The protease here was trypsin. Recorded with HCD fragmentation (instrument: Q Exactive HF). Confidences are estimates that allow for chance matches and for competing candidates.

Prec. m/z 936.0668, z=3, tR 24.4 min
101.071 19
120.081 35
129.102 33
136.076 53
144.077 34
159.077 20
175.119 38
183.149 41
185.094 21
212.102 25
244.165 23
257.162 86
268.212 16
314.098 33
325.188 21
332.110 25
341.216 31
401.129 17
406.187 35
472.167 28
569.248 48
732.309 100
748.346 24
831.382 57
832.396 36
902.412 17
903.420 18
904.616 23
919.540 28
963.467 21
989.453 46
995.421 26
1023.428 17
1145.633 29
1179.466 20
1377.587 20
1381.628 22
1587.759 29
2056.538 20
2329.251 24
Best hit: TSSSTAYMELNSLTSEDSAVYYC(cam)AR
How sure: probable
Next best: none in contention
Mods: carbamidomethylation on C23; Formula: C117H180N30O46S2; Calculated mass: 2805.2109 Da; Error: -11.5 ppm; Explained intensity: 37%; Cleavages seen: 7 of 24; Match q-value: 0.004; Peptide ends: one end was not made by the enzyme
Identified fragments: 175.119 y1, 406.187 y3, 569.248 y4, 732.309 y5, 831.382 y6, 902.412 y7, 989.453 y8, 314.098 SED-H2O internal, 332.110 SED internal, 136.076 Imm-Y, 903.420 y7 iso1